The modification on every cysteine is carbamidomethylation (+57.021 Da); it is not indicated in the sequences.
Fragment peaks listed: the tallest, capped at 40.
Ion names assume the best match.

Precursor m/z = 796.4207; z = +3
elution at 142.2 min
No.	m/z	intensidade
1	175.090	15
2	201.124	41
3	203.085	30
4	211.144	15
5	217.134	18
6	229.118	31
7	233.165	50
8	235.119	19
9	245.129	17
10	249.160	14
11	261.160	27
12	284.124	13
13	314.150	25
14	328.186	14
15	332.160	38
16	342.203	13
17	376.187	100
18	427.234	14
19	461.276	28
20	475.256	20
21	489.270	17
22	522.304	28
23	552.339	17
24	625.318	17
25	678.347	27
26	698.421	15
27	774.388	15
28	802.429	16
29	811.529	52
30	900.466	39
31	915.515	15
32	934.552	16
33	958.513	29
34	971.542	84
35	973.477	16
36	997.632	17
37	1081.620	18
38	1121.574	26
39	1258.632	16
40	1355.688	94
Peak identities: 201.124: internal SL, 211.144: internal LP, 217.134: internal PF-CO, 229.118: internal LD, 233.165: a2, 235.119: internal PH, 245.129: internal PF, 261.160: b2, 314.150: internal PFS-H2O, 328.186: internal DIV, 332.160: internal PFS, 342.203: internal LDI, 376.187: b3, 461.276: a4, 489.270: b4, 522.304: y4, 678.347: y11 2+, 774.388: y6, 900.466: y15 2+, 958.513: y8, 1121.574: y9, 1258.632: y10, 1355.688: y11
Suggested sequence: FLDIVPFSLPHYALHDISFR
P(correct): 99%
Mods: none | Formula: C116H167N27O28 | Precursor error: -3.0 ppm | Share of listed intensity explained: 65% | Bonds covered: 10 of 19 | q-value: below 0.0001 | Measured neutral mass: 2386.240 Da
Probably mixed in: YISPFHDIPIYADESQNIFHVVVEVPR (4+, m/z 796.91): 698.421: y6, 934.552: y8, 973.477: b8, 1081.620: y9

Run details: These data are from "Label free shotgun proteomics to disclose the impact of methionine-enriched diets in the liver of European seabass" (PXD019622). Origin (species): Dicentrarchus labrax. The proteins had been digested by trypsin. Instrument of acquisition: Q Exactive.